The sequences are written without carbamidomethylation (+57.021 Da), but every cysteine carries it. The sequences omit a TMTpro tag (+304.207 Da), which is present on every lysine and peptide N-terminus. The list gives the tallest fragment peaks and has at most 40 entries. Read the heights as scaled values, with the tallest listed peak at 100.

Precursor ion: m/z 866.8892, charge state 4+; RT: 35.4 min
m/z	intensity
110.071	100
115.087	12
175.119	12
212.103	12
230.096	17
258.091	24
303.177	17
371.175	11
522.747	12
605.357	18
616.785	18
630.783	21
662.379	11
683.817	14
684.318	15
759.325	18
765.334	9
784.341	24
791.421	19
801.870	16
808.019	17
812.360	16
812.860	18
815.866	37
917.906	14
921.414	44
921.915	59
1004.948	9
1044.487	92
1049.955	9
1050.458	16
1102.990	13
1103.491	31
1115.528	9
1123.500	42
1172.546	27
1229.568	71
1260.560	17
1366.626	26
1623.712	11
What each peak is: 175.119 [y1] | 303.177 [y3] | 1044.487 [y9] | 522.747 [y9^2] | 1115.528 [y10] | 1172.546 [y11] | 1229.568 [y12] | 1366.626 [y13] | 683.817 [y13^2] | 1623.712 [y15] | 812.360 [y15^2] | 917.906 [y17^2] | 1102.990 [y20^2] | 605.357 [b4] | 662.379 [b5] | 791.421 [b6] | 1123.500 [b9] | 1260.560 [b10] | 630.783 [b10^2] | 759.325 [b12^2] | 815.866 [b13^2] | 921.414 [b15^2] | 1049.955 [b17^2] | 212.103 [internal PN] | 230.096 [internal PC-CO] | 258.091 [internal PC] | 371.175 [internal PCL] | 110.071 [immonium H] | 684.318 [y13^2 M+1] | 812.860 [y15^2 M+1] | 921.915 [b15^2 M+1] | 1050.458 [b17^2 M+1] | 1103.491 [y20^2 M+1]
Candidate: GSGVGECGDHPCLPNPCHGGAPCQNLEAGR
Confidence: firm
Runners-up: none found
Elemental formula: C133[13C]7H219N45[15N]2O48S4; Protein match: Agrin (AGRN, O00468); Organism: Homo sapiens; Precursor neutral mass: 3463.528 Da; Order taken from the database: G1-V4, C7-D9, P11-C12, P14-N15, P16-C17, P22-E27, A28-G29

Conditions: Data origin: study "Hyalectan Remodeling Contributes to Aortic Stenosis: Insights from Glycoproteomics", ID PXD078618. Source organism: Homo sapiens. Guanidine HCl extracts of valve leaflets; reduction, alkylation, trypsin/LysC digestion, C18 cleanup, TMTpro 16plex labelling, HILIC-Z glycopeptide enrichment into 16 fractions; nanoLC C18 on Orbitrap Ascend with HCD-alt-EThcD. Sample details: material: aortic valve leaflet; extract: guanidine HCl extract, glycopeptide enriched (HILIC-Z); multiplexed groups: control valve, noncalcified and calcified regions of diseased valve, pooled reference. Protein cleavage by trypsin. Spectra were acquired by HCD fragmentation; the instrument was Orbitrap Ascend.